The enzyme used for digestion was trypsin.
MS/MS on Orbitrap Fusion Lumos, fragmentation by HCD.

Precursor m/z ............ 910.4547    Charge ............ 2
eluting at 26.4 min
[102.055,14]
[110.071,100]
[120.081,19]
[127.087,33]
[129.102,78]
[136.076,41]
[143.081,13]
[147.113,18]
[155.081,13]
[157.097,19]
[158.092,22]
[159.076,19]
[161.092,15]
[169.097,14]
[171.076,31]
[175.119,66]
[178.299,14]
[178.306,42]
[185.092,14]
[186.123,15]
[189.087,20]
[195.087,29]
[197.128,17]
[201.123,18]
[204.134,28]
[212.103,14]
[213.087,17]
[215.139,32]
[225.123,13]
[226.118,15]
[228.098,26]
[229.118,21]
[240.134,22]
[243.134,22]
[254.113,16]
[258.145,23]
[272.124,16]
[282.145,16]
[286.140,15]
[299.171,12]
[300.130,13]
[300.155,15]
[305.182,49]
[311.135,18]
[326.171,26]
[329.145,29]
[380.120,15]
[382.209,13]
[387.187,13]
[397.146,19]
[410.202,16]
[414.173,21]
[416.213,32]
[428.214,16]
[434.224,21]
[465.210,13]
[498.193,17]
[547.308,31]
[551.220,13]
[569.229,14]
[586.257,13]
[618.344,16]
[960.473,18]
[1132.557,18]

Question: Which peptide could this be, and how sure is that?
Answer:
* TSTGVEITAGGNNALETGK, 0.99

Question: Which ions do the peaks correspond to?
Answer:
147.113: y_1
204.134: y_2
305.182: y_3
434.224: y_4
547.308: y_5
618.344: y_6
960.473: y_10
1132.557: y_12
189.087: b_2
129.102: y_1-H2O
186.123: y_2-H2O
416.213: y_4-H2O
171.076: b_2-H2O
272.124: b_3-H2O
329.145: b_4-H2O
428.214: b_5-H2O
161.092: a_2
240.134: internal-TGV-H2O
258.145: internal-TGV
286.140: internal-GVE
299.171: internal-NAL
300.130: internal-NNA
387.187: internal-TGVE
102.055: immonium E

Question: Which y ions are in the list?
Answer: y1, y2, y3, y4, y5, y6, y10 and y12.